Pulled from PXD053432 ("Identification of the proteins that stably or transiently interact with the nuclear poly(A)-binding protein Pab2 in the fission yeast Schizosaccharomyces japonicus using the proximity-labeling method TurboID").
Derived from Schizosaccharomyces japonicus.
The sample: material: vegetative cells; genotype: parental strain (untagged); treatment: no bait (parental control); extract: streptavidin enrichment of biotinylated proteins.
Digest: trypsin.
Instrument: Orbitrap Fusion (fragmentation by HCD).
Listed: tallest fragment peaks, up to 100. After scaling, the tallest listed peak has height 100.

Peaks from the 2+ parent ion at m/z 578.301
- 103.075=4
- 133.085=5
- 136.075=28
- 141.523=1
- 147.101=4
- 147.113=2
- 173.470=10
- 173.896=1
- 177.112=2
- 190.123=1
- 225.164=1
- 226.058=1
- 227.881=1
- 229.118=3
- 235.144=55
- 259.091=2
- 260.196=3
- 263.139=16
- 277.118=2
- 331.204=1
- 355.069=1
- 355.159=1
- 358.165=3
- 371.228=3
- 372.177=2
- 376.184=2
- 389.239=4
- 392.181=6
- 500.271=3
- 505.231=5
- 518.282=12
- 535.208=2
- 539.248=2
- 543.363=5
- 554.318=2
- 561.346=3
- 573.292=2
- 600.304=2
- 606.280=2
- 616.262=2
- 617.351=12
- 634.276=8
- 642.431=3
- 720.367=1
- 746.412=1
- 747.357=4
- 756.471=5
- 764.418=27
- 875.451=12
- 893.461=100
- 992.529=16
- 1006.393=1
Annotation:
- 147.113: y1 +K
- 260.196: y2 +L
- 389.239: y3 +E
- 518.282: y4 +E
- 617.351: y5 +V
- 764.418: y6 +F
- 893.461: y7 +E
- 992.529: y8 +V
- 263.139: b2 +YV
- 392.181: b3 +E
- 539.248: b4 +F
- 371.228: y3-H2O
- 500.271: y4-H2O
- 746.412: y6-H2O
- 875.451: y7-H2O
- 235.144: a2
- 229.118: internal-VE
- 259.091: internal-EE
- 277.118: internal-EF
- 372.177: internal-EEL
- 376.184: internal-VEF
- 505.231: internal-EFVE
- 136.075: Y immonium
Best match: YVEFVEELK
Est. probability: 99%
PTMs: none
Monoisotopic mass: 1154.5859 Da
Backbone bonds with an ion: 8 of 8
Taxon: Schizosaccharomyces japonicus
Neutral mass: 1154.587 Da